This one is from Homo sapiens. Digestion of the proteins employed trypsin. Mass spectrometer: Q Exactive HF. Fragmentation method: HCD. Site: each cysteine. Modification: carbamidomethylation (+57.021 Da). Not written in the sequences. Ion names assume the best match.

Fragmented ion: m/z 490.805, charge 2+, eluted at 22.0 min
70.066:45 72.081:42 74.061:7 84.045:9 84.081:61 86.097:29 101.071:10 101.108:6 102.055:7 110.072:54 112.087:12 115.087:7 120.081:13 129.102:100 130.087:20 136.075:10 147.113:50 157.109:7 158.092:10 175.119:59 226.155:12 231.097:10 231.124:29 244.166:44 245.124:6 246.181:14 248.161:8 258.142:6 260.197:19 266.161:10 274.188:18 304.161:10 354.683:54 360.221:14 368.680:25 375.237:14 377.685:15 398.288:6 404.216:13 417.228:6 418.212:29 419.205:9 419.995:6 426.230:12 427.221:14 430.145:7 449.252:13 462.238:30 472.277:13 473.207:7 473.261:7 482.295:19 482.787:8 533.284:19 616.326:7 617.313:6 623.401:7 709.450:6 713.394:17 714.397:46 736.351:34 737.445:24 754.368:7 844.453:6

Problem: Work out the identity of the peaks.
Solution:
ion	m/z
y1	147.113
y2	244.166
b3	398.288
b5	623.401
b6	737.445
y1-18	129.102
y1-17	130.087
y2-18	226.155
b6-18^2	360.221
a6	709.450
precursor-17^2	482.295
Imm-P	70.066
Imm-Q-17	84.045
Imm-K-17	84.081
Imm-L/I	86.097
Imm-Q	101.071
Imm-K	101.108
Imm-R-17	112.087

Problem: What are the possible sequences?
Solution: RKLPQNPK (probable, 90%)

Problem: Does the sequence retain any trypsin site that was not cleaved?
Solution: 2 left uncut: after R1 and K2.